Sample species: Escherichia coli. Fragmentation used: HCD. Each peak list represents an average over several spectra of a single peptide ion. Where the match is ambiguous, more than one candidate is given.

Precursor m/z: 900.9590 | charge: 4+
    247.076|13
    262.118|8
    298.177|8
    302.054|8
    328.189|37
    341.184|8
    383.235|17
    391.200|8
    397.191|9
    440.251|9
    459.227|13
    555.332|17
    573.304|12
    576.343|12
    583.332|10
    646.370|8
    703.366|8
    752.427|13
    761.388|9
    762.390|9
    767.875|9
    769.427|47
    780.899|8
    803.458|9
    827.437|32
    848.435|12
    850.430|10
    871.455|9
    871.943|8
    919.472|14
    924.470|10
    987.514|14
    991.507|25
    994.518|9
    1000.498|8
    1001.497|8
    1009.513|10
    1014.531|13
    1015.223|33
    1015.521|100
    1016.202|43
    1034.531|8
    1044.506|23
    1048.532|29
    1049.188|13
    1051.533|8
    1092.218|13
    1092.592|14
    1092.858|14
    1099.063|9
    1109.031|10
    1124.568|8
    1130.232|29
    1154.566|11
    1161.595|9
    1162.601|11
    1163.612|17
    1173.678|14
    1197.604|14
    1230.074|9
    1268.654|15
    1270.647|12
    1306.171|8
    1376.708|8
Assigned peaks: b3+ (328.189), b4+ (459.227), y12++ (703.366), y13++ (767.875), y9+ (1034.531), y29+++ (1130.232), y10+ (1197.604), y11+ (1268.654)
Peptide matches:
  LVDMVPEELRDIFAPLIDEHAYSDEEKSLVK, probability 0.90
Calculated monoisotopic mass: 3599.8069 Da; Share of listed intensity explained: 14%; Bond coverage: 8 of 30; Protein: 5'-deoxynucleotidase YfbR (yfbR, P76491); Position in protein: 104-134; Species: Escherichia coli